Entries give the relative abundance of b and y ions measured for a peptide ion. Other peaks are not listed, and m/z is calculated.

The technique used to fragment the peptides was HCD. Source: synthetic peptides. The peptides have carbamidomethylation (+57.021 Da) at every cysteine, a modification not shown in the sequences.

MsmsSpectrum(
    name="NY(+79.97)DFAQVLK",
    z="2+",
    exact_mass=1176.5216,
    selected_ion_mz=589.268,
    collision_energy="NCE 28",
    peak_list=[(147.113,31.0,"y1"),(260.197,39.0,"y2"),(358.080,46.0,"b2"),(359.265,27.0,"y3"),(473.107,33.0,"b3"),(487.324,23.0,"y4"),(558.361,47.0,"y5"),(620.175,10.0,"b4"),(691.212,8.0,"b5"),(705.429,50.0,"y6"),(819.271,12.0,"b6"),(820.456,100.0,"y7"),(918.339,9.0,"b7"),(1031.423,3.0,"b8"),(1063.486,47.0,"y8")]
)

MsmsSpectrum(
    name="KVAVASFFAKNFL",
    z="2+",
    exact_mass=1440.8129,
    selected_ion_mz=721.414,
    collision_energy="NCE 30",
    peak_list=[(132.102,13.6,"y1"),(228.171,63.7,"b2"),(279.170,63.7,"y2"),(299.208,54.6,"b3"),(393.213,22.7,"y3"),(398.276,90.9,"b4"),(469.313,59.1,"b5"),(521.308,86.3,"y4"),(525.311,9.1,"b10++"),(556.345,27.3,"b6"),(582.332,95.4,"b11++"),(592.345,54.6,"y5"),(655.866,90.9,"b12++"),(703.414,50.0,"b7"),(739.414,45.4,"y6"),(850.482,54.6,"b8"),(886.482,31.8,"y7"),(921.519,100.0,"b9"),(973.514,50.0,"y8"),(1044.551,77.3,"y9"),(1049.614,54.6,"b10"),(1143.620,27.3,"y10"),(1163.657,18.2,"b11"),(1214.657,81.9,"y11"),(1313.725,22.7,"y12")]
)

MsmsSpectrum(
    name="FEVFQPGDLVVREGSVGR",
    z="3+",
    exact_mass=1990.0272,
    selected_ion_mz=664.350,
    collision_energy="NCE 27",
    peak_list=[(277.118,35.0,"b2"),(376.187,14.0,"b3"),(523.255,3.0,"b4"),(536.317,5.0,"y10++"),(622.341,3.0,"y12++"),(651.314,4.0,"b5"),(670.868,100.0,"y13++"),(734.897,23.0,"y14++"),(808.431,47.0,"y15++"),(857.965,35.0,"y16++"),(922.487,3.0,"y17++")]
)

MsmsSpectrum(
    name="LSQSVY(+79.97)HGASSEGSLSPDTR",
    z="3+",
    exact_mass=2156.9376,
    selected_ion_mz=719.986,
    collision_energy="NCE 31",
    peak_list=[(175.119,8.0,"y1"),(201.123,20.0,"b2"),(244.627,9.0,"y4++"),(276.167,100.0,"y2"),(288.143,4.0,"y5++"),(329.182,4.0,"b3"),(391.194,5.0,"y3"),(416.214,2.0,"b4"),(476.700,1.0,"b8++"),(488.246,61.0,"y4"),(555.734,1.0,"b10++"),(575.278,87.0,"y5"),(663.772,3.0,"b12++"),(688.362,35.0,"y6"),(700.824,12.0,"y14++"),(775.394,22.0,"y7"),(822.339,17.0,"y15++"),(832.416,71.0,"y8"),(871.873,10.0,"y16++"),(895.371,2.0,"b7"),(915.389,39.0,"y17++"),(952.392,5.0,"b8"),(961.458,16.0,"y9"),(1022.934,21.0,"y19++"),(1023.430,36.0,"b9"),(1048.491,12.0,"y10"),(1110.462,5.0,"b10"),(1135.523,11.0,"y11"),(1197.494,1.0,"b11"),(1206.560,2.0,"y12"),(1263.581,13.0,"y13"),(1400.640,3.0,"y14")]
)

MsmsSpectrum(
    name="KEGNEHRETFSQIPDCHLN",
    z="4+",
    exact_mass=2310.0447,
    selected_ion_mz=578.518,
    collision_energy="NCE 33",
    peak_list=[(133.061,17.0,"y1"),(246.145,3.0,"y2"),(258.145,2.0,"b2"),(361.172,2.0,"b9+++"),(378.161,53.0,"y6++"),(383.204,10.0,"y3"),(410.195,3.0,"b10+++"),(434.703,2.0,"y7++"),(439.206,10.0,"b11+++"),(481.892,11.0,"b12+++"),(490.731,2.0,"b8++"),(541.255,8.0,"b9++"),(542.248,2.0,"y9++"),(543.234,14.0,"y4"),(558.252,2.0,"b5"),(614.789,17.0,"b10++"),(615.782,3.0,"y10++"),(658.305,38.0,"b11++"),(722.334,100.0,"b12++"),(755.314,70.0,"y6"),(778.876,9.0,"b13++"),(868.398,2.0,"y7")]
)